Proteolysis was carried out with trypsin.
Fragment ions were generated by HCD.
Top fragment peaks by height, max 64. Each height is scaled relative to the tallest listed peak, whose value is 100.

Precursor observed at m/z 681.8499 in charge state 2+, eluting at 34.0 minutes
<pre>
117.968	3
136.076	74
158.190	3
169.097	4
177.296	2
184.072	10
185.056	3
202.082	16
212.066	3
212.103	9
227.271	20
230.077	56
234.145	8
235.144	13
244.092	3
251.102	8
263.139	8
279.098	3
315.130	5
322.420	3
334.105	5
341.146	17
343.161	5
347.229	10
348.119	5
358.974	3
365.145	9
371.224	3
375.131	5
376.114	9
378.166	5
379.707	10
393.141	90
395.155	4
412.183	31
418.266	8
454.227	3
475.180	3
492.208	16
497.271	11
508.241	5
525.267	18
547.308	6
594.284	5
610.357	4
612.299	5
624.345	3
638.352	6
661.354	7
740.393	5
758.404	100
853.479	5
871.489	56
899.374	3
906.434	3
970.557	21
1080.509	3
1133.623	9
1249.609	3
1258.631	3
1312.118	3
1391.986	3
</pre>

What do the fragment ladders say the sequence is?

Converting the precursor at m/z 681.8499 (2+) to neutral mass gives 1361.685 Da.

y series, reading in from the C-terminus, initial value water plus a proton (19.018):
y2 234.145: +215.127 = a gap, perhaps K + S
y3 347.229: +113.084 = L/I
y4 418.266: +71.037 = A
y5 547.308: +129.042 = E
y6 661.354: +114.046 = N
y7 758.404: +97.050 = P
y8 871.489: +113.085 = L/I
y9 970.557: +99.068 = V
y10 1133.623: +163.066 = Y
From the last y ion up to MH+: 229.07 = a gap, perhaps D + N

b ladder, starting at 1.007 for a proton, read from the N-terminus:
b2 230.077: +229.070 = a gap, perhaps D + N
b3 393.141: +163.064 = Y
b4 492.208: +99.067 = V

Together the steps give (229.070 Da)YVLPNEAL(215.127 Da), with each open stretch written as its mass. L is written for L/I.

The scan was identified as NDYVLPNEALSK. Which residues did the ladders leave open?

- ND: calculated 229.070, observed 229.070
- SK: calculated 215.127, observed 215.127
The whole peptide comes to 1361.683 Da, against 1361.685 measured.

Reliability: confident, 99%
Interpreted peaks: 234.145 = y2, 347.229 = y3, 418.266 = y4, 547.308 = y5, 661.354 = y6, 758.404 = y7, 379.707 = y7(2+), 871.489 = y8, 970.557 = y9, 1133.623 = y10, 230.077 = b2, 393.141 = b3, 492.208 = b4, 740.393 = y7-H2O, 853.479 = y8-H2O, 212.066 = b2-H2O, 375.131 = b3-H2O, 376.114 = b3-NH3, 475.180 = b4-NH3, 202.082 = a2, 365.145 = a3, 212.103 = int. PN, 235.144 = int. YV-CO, 244.092 = int. NE, 251.102 = int. DY-CO, 263.139 = int. YV, 279.098 = int. DY, 315.130 = int. NEA, 341.146 = int. PNE, 378.166 = int. DYV, 412.183 = int. PNEA, 454.227 = int. LPNE, 525.267 = int. PNEAL, 612.299 = int. PNEALS, 136.076 = immonium Y